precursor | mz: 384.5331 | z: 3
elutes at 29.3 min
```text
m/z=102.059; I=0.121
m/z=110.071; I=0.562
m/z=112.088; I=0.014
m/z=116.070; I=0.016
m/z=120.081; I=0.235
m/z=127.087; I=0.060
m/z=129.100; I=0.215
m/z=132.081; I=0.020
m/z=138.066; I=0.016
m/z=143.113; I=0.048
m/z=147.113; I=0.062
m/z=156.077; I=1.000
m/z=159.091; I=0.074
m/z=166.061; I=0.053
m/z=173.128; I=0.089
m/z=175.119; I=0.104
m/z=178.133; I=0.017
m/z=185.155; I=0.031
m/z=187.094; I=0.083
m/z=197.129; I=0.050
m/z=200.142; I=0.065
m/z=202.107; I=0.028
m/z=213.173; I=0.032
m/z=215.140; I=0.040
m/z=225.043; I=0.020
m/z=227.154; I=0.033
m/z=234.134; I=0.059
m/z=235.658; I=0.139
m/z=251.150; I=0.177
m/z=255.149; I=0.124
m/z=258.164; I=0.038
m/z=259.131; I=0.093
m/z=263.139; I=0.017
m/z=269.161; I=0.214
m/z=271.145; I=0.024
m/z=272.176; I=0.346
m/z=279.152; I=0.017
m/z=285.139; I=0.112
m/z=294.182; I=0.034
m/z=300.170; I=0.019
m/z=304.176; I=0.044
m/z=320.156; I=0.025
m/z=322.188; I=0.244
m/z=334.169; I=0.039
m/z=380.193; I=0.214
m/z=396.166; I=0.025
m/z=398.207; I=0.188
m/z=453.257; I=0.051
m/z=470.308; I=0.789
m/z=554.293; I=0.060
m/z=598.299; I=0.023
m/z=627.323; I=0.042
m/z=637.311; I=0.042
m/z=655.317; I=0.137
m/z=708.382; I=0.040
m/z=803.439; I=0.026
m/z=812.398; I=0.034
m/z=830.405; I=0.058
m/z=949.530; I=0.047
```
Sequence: ALHFEGVEIH (99%)
Mass error: +0.3 ppm | Intensity explained: 50% | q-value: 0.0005 | Order not fixed by the main ion series: A1-H3, F4-E5
Marked peaks: 156.077 is y1 | 110.071 is H immonium | 322.188 is b3 | 120.081 is F immonium | 380.193 is y3-H2O | 269.161 is y2 | 398.207 is y3 | 251.150 is y2-H2O | 655.317 is b6 | 554.293 is y5 | 830.405 is y7 | 304.176 is b3-H2O | 627.323 is a6 | 637.311 is b6-H2O | 812.398 is y7-H2O | 598.299 is b5 | 138.066 is y1-H2O

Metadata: The digestion used trypsin.